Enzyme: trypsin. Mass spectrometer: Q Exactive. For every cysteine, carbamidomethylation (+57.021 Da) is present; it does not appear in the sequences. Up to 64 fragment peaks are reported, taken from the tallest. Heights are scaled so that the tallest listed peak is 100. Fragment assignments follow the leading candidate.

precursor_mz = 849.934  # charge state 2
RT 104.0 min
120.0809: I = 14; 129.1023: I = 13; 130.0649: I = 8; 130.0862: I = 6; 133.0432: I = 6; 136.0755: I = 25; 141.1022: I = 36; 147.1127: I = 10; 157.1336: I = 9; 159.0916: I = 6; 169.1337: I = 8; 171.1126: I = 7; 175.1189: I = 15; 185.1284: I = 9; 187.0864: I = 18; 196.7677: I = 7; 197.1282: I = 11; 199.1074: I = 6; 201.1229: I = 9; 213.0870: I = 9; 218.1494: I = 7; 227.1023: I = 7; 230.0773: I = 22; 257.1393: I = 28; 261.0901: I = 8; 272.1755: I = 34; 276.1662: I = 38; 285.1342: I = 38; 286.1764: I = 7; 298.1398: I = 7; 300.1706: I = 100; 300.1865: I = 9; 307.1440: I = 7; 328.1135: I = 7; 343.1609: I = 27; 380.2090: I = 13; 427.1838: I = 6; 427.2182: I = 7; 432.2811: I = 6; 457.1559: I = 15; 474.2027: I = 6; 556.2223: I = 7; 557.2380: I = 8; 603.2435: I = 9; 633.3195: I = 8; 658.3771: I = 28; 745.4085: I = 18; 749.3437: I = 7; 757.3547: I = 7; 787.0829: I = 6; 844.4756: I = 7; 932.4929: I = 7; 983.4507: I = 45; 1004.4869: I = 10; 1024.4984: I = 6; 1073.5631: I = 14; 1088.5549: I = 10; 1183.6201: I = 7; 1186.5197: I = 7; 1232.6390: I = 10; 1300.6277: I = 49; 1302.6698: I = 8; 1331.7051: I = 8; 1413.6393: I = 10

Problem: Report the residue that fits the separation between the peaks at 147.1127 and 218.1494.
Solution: Gap 71.0367: alanine (A), residue mass 71.0371.

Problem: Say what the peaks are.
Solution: y1 at 147.1127, y2 at 218.1494, y4 at 432.2811, y6 at 658.3771, y7 at 745.4085, y8 at 844.4756, y10 at 1088.5549, y12 at 1300.6277, b2 at 300.1706, y1-H2O at 129.1023, y1-NH3 at 130.0862, y2-NH3 at 201.1229, a2 at 272.1755, internal-TLA at 286.1764, internal-PDD at 328.1135, internal-VPDD at 427.1838, internal-PDDE at 457.1559, internal-PDDEV at 556.2223, W immonium at 159.0916

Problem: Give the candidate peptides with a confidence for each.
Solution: LWVPDDEVSPETLAK
Chance of being right: 99%

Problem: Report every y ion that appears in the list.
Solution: y1, y2, y4, y6, y7, y8, y10 and y12.

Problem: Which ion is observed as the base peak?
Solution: m/z: 300.1706 | Ion: b2 | Description: the first 2 residues (LW), charge 1+